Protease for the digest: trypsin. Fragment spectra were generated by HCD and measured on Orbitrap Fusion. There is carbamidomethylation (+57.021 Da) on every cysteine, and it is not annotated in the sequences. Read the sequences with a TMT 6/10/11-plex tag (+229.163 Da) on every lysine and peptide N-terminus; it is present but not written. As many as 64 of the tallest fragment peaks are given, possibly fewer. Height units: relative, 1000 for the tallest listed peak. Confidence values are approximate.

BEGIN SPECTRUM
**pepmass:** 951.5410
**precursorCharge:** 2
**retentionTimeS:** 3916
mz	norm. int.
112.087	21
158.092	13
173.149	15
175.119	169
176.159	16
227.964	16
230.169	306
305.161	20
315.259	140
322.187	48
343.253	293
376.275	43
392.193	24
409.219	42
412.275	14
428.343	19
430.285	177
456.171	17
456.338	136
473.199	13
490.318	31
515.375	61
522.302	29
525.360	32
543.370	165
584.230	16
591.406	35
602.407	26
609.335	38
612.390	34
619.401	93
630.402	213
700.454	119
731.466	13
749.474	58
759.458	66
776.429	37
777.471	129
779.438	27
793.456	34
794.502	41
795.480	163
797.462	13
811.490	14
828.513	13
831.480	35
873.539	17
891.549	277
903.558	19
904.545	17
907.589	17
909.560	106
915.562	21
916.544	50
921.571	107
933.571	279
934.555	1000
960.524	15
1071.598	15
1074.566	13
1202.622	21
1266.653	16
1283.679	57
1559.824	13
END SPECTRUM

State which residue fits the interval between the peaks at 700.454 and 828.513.
It works out to 128.059, which fits glutamine (Q) (residue mass 128.059).

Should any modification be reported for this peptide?
No, there is none to report.

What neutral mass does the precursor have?
In daltons, 1901.067, from (m/z − 1.00728) × 2.

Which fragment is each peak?
376.275 y1 +K, 490.318 y2 +N, 700.454 y4 +PI, 828.513 y5 +Q, 1071.598 y7 +EN, 1283.679 y9 +PD, 1559.824 y11 +LY, 343.253 b1 +L, 456.338 b2 +L, 619.401 b3 +Y, 831.480 b5 +PD, 960.524 b6 +E, 1074.566 b7 +N, 1202.622 b8 +Q, 811.490 y5-NH3, 1266.653 y9-NH3, 315.259 a1, 428.343 a2, 591.406 a3, 456.171 internal-PDEN, 584.230 internal-PDENQ, 230.169 cleaved tag

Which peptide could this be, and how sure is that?
1. LLYPDENQPINK (0.99)

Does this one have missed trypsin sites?
There are none.